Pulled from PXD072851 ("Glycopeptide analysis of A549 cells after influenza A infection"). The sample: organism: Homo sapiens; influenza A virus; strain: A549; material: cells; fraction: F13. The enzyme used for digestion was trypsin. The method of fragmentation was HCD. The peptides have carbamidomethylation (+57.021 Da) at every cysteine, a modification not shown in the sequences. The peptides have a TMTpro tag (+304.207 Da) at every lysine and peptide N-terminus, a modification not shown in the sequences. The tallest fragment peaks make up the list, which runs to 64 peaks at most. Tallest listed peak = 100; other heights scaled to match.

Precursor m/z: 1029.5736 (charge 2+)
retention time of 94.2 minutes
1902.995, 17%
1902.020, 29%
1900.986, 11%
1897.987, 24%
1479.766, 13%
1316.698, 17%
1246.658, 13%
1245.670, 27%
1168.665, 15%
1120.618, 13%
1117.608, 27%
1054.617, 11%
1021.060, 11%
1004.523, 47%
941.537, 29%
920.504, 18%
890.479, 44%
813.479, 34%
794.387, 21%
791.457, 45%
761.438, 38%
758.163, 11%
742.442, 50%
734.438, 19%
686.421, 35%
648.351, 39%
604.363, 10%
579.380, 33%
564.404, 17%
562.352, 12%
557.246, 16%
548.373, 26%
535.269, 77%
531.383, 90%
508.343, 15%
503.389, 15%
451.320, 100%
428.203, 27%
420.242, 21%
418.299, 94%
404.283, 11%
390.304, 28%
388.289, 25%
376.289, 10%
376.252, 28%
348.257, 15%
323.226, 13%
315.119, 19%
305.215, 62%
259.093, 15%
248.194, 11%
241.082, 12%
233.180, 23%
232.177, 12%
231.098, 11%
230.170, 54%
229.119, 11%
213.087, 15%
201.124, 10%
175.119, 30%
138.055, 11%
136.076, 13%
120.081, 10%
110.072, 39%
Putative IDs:
#1 DDLLENLQAYQK | weak
#2 DDLIENLQAYQK | weak
Leucine and isoleucine cannot be told apart here.
Peak annotations (first sequence): y1 451.320 | y2 579.380 | y3 742.442 | y4 813.479 | y5 941.537 | y6 1054.617 | y7 1168.665 | b1 420.242 | b2 535.269 | b3 648.351 | b4 761.438 | b5 890.479 | b6 1004.523 | b7 1117.608 | b8 1245.670 | b9 1316.698 | b10 1479.766 | y2-NH3 562.352 | p-NH3²⁺ 1021.060 | immonium Y 136.076 | cleaved tag 305.215